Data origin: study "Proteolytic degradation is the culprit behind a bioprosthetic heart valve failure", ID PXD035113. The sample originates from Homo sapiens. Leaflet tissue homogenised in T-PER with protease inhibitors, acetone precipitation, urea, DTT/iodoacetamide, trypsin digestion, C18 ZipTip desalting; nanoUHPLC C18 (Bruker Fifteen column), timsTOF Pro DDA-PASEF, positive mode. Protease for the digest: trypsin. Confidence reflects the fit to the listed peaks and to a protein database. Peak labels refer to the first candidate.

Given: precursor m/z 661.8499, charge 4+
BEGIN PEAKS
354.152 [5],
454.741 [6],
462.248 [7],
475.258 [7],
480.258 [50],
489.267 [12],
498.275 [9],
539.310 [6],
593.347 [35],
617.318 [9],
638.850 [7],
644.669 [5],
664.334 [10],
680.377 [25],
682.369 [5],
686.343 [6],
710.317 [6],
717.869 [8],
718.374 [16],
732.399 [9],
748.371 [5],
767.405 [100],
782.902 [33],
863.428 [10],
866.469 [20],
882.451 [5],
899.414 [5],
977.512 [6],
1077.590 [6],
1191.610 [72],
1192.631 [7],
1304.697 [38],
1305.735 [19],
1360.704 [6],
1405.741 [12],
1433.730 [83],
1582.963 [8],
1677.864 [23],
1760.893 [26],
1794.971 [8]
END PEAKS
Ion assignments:
480.258 → y4
593.347 → y5 +I
680.377 → y6 +S
767.405 → y7 +S
866.469 → y8 +V
977.512 → b9
489.267 → b9²⁺
1191.610 → b11 +VD
1304.697 → b12 +L
1433.730 → b13 +E
782.902 → b14²⁺ +M
1677.864 → b15 +L
462.248 → y4-H2O
475.258 → y9-H2O²⁺
718.374 → y13-H2O²⁺
882.451 → y16-NH3²⁺
1760.893 → b16-H2O
1405.741 → a13
Best hit: SLSGPREHIVDLEMLTVSSIGTFR
Confidence in the match: highly likely, 90%
Could also be: none
Elemental formula: C115H190N32O37S
Bonds covered: 11 of 23
Source protein: EGF-containing fibulin-like extracellular matrix protein 1 (EFEMP1, Q12805)
Order not shown by the fragments: S1-I9, V10-D11, G21-R24